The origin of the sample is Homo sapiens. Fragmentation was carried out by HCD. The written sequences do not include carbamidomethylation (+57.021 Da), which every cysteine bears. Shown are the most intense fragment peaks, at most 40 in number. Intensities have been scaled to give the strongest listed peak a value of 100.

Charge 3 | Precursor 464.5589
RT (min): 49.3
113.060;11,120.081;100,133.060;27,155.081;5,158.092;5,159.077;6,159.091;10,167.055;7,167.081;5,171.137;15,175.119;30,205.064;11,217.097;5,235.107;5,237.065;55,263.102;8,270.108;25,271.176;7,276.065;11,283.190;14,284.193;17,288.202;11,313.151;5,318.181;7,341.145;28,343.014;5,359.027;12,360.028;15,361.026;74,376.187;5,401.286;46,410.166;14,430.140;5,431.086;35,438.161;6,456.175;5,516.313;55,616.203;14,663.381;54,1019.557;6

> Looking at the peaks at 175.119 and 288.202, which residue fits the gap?
Observed difference: 113.083. Matching residue: leucine or isoleucine (L/I). Residue mass: 113.084.

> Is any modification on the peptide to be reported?
None to report.

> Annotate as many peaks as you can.
175.119  y1
288.202  y2
401.286  y3
516.313  y4
663.381  y5
1019.557  y9
276.065  b2
430.140  b4
616.203  b6
158.092  y1-NH3
271.176  y2-NH3
155.081  internal PG
235.107  internal FD-CO
263.102  internal FD
270.108  internal PGD
341.145  internal PGDA
376.187  internal LFD
120.081  immonium F

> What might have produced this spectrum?
DCPGDALFDLLR
ID confidence: confident, 99%

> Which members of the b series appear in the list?
b2, b4 and b6.

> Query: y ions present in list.
y1, y2, y3, y4, y5 and y9.